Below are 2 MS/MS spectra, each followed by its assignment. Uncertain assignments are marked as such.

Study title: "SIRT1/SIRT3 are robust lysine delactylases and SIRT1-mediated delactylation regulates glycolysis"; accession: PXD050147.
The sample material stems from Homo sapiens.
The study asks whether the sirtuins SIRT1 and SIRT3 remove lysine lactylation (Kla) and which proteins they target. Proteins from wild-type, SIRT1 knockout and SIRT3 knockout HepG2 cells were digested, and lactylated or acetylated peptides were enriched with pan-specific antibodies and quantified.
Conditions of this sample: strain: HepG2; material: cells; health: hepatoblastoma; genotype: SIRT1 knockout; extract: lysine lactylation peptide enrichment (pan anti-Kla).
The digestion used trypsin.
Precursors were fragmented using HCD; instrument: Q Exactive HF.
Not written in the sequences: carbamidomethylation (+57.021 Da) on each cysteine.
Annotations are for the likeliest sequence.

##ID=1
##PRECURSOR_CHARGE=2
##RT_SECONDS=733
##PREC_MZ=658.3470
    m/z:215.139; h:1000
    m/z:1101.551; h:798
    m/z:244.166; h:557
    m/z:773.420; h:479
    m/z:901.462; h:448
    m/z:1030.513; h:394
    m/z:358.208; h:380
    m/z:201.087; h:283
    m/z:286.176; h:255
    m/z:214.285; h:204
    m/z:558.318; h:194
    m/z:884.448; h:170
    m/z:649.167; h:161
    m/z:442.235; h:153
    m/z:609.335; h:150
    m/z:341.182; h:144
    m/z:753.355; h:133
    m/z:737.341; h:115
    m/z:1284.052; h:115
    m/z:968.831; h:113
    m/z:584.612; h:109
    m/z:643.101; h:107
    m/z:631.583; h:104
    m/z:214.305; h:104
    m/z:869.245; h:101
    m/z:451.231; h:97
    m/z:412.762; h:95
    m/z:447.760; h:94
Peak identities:
201.087  int. AE
215.139  b2
244.166  y2
286.176  b3
341.182  y3-NH3
358.208  y3
442.235  y7-H2O++
558.318  y4
773.420  y6
884.448  y7-NH3
901.462  y7
1030.513  y8
1101.551  y9
What it could be:
1) TLAEQNTK[Lactyl]NPK (prob. 0.75)
Precursor neutral mass: 1314.679 Da

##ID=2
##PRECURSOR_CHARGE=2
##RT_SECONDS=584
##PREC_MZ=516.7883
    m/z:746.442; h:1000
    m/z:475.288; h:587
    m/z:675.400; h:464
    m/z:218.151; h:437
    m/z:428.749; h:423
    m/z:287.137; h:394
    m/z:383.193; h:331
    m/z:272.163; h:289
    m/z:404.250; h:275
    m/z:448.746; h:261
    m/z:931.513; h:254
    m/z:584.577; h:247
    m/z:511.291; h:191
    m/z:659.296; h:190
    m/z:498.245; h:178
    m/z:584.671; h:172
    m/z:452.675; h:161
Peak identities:
218.151  y2
272.163  int. AK[Lactyl]
287.137  b3
404.250  y4
428.749  y8-H2O++
475.288  y5
675.400  y6
746.442  y7
931.513  y9
What it could be:
1) TGQAK[Lactyl]ASVAK (prob. 0.75)
Precursor neutral mass: 1031.562 Da